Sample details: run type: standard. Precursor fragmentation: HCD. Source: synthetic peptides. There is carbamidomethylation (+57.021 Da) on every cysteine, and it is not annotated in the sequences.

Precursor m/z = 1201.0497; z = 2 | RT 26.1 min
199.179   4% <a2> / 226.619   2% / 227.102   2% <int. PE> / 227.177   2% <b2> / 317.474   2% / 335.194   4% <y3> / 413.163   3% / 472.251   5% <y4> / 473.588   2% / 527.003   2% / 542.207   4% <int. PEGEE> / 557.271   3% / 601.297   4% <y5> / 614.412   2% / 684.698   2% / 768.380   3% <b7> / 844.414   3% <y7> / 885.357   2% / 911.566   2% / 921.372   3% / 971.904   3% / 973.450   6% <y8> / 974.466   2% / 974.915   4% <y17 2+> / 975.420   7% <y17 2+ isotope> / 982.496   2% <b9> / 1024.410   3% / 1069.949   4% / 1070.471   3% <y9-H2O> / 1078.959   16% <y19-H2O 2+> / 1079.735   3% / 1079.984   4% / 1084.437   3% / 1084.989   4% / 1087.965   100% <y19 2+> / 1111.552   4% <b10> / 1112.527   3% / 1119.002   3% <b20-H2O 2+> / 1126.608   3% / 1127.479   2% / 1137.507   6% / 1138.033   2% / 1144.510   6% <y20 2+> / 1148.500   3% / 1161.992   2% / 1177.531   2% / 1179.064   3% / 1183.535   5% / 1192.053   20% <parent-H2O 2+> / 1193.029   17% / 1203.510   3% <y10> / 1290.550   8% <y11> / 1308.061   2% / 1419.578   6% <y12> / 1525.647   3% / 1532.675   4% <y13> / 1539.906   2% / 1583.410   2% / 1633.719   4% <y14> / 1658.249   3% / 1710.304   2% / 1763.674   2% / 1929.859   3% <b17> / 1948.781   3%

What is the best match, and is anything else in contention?
LLPEGEETLESDDEKDEHTSK [99%]